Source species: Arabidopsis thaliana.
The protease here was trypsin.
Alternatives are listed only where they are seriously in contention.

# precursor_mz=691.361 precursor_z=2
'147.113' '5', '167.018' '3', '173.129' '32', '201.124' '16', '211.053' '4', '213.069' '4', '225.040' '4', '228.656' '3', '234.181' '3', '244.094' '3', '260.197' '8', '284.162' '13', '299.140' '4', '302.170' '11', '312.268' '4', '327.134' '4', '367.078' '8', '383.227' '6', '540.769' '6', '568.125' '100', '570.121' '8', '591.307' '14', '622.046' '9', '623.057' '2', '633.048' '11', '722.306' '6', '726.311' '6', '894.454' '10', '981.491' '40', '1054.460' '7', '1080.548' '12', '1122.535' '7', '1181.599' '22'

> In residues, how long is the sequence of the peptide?
The peptide is 12 residues long.

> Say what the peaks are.
y1 +K 147.113 | y2 +L 260.197 | y7 894.454 | y8 +S 981.491 | y9 +V 1080.548 | y10 +T 1181.599 | y10++ 591.307 | b2 +SL 201.124 | b3 +T 302.170 | b10 1122.535 | b3-H2O 284.162 | b4-H2O 383.227 | a2 173.129

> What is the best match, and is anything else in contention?
SLTVSFDEKDLK
Posterior probability: 0.98

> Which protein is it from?
Ribosomal RNA-processing protein 17 (At1g11240, A0A654E8Y1), residues 31 to 42.